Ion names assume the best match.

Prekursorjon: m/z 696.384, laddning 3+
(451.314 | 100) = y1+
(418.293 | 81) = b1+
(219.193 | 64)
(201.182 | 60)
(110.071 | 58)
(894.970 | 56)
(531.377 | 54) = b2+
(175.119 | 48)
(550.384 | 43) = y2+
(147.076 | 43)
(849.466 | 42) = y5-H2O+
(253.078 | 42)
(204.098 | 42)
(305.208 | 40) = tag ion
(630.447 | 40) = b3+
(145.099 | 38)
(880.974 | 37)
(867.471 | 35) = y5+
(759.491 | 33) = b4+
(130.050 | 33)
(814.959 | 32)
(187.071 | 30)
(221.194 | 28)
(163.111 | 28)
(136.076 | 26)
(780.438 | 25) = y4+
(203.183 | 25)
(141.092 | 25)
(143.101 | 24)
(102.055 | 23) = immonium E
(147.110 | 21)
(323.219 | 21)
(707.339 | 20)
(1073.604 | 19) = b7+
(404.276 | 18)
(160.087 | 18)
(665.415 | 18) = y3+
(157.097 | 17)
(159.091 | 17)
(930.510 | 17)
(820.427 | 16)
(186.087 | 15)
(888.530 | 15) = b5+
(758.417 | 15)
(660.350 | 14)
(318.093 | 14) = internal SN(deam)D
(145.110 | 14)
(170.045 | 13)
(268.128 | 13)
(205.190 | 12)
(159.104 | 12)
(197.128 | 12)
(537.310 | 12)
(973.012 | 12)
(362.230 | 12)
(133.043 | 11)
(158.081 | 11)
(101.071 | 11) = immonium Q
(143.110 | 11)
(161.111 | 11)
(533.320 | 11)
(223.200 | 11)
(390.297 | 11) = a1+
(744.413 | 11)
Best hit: (itraq8)-ILVEEQGFSN(deam)DVK(itraq8) - confident
Mods: an iTRAQ 8-plex tag on the N-terminus, deamidation on N10 and an iTRAQ 8-plex tag on K13 | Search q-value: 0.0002 | From protein: Myosin-IA (C7M84_000161, A0A423TXC1) | Protein positions: 817-829 | Organism: Penaeus vannamei | Order not shown by the fragments: Q6-G7

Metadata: Derived from Penaeus vannamei. Conditions of this sample: material: hepatopancreas; treatment: white spot syndrome virus infection; time: 12 h post infection. Digestion was done with trypsin. The instrument in this experiment was Q Exactive HF.